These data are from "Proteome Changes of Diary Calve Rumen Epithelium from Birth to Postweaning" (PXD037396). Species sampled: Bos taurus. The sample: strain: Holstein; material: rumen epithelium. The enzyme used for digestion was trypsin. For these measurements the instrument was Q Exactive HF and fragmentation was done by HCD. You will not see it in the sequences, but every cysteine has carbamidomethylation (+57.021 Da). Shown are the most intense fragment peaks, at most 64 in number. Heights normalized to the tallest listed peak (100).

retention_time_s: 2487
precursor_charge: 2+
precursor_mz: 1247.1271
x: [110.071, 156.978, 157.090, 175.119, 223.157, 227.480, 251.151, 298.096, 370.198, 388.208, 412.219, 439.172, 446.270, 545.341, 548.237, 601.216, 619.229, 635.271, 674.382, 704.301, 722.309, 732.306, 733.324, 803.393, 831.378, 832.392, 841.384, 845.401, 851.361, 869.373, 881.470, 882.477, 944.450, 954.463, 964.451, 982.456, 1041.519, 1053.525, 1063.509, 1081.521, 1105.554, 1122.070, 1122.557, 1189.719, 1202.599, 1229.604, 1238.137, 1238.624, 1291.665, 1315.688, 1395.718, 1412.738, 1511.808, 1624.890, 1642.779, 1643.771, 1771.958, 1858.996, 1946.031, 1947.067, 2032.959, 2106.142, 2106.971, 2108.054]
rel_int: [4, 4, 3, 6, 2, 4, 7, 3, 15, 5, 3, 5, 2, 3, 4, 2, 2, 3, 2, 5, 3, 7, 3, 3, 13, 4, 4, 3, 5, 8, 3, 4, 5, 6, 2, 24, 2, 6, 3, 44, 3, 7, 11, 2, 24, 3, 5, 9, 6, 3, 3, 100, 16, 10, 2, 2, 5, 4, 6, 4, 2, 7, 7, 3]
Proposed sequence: HLHCSSFLVPLPSGGTEEVATVR
P(correct): 99%
Also possible: none
PTMs: only the fixed ones
Chemical formula: C109H173N31O34S
Precursor error: -3.4 ppm
Share of listed intensity explained: 75%
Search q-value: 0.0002
Source protein: Alpha-2-macroglobulin like 1 (A2ML1, F1MB32)
Species: Bos taurus
Precursor neutral mass: 2492.240 Da
Peak labels: {"110.071": "immonium H", "175.119": "y1", "223.157": "a2", "251.151": "b2", "298.096": "int(HC)", "370.198": "b3-H2O", "388.208": "b3", "446.270": "y4", "545.341": "y5", "548.237": "b4", "635.271": "b5", "674.382": "y6", "704.301": "b6-H2O", "722.309": "b6", "851.361": "b7-H2O", "869.373": "b7", "954.463": "a8", "964.451": "b8-H2O", "982.456": "b8", "1053.525": "y20++", "1063.509": "b9-H2O", "1081.521": "b9", "1105.554": "y11", "1122.070": "y21++", "1202.599": "y12", "1238.137": "p-H2O++", "1238.624": "p-NH3++", "1291.665": "b11", "1315.688": "y13", "1395.718": "y14-NH3", "1412.738": "y14", "1511.808": "y15", "1624.890": "y16", "1771.958": "y17", "1858.996": "y18", "1946.031": "y19"}